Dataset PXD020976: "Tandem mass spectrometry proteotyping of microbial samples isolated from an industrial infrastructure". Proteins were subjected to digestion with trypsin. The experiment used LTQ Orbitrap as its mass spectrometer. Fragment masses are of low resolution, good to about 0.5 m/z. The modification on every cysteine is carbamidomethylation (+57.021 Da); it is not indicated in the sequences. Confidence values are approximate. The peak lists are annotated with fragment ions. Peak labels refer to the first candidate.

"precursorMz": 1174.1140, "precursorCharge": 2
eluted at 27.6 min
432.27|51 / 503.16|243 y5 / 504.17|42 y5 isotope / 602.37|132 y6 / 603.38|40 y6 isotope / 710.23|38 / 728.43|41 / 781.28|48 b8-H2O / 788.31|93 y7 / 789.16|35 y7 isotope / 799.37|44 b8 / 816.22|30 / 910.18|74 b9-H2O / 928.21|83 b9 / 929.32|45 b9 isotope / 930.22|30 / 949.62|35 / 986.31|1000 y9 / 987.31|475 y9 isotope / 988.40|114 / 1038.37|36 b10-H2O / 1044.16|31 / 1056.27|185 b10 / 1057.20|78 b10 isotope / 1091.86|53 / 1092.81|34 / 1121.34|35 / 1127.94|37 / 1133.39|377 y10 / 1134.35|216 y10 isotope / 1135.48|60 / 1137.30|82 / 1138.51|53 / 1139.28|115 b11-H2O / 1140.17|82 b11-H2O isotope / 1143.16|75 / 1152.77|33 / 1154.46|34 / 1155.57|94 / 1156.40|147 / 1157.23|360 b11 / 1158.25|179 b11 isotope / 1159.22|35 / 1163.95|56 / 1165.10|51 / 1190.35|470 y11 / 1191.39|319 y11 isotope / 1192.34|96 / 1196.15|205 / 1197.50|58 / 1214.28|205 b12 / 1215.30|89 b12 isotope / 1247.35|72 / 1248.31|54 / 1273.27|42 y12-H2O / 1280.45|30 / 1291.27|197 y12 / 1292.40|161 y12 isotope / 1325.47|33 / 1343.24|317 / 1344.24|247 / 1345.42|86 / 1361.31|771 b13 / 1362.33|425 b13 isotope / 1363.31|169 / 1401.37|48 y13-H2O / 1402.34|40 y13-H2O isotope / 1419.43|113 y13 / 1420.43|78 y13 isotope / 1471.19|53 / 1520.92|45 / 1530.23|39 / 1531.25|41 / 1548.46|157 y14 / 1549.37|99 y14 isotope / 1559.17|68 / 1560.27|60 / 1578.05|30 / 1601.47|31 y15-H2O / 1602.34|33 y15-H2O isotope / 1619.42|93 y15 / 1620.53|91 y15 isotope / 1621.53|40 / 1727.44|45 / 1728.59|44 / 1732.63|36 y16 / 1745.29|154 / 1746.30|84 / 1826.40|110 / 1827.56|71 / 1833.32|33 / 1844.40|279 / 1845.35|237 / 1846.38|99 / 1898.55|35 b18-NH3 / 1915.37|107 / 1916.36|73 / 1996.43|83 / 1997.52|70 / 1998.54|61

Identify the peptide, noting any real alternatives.
IAESLTLAEQTGFPTWVAVDAK (0.99)

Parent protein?
Small ribosomal subunit protein uS4 (rpsD, A0A1C0XEV8, Ralstonia pickettii), residues 156 to 177.

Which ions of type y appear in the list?
y5, y6, y7, y9, y10, y11, y12, y13, y14, y15 and y16.

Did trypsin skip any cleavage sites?
None were missed.